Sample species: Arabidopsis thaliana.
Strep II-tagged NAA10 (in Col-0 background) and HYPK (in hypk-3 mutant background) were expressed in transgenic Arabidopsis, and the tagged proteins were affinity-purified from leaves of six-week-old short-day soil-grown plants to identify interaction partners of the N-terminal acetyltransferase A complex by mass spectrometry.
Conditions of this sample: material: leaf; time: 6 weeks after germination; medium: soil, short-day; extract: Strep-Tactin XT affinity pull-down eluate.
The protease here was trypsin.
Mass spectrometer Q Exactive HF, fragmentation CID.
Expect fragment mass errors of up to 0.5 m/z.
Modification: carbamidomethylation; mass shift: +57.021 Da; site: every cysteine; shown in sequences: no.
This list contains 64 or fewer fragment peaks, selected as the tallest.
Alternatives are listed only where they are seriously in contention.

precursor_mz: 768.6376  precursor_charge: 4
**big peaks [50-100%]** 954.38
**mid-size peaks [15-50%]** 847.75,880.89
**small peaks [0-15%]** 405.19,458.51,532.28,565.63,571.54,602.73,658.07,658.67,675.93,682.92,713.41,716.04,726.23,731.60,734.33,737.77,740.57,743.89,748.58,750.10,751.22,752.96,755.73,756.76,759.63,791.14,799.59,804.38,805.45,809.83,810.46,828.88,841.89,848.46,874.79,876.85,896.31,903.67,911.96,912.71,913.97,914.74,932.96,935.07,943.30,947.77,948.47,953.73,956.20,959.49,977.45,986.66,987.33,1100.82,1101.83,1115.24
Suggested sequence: IVGYVLAKM[Oxidation]EEESNECHGHITSLAVLR
Estimated probability: 0.99
Modifications: oxidation on M9; Precursor error: -0.1 ppm; Measured neutral mass: 3070.521 Da
Interpreted peaks: 759.63 [y7], 911.96 [y16 2+], 880.89 [y23 3+], 847.75 [y15 2+ or y22 3+]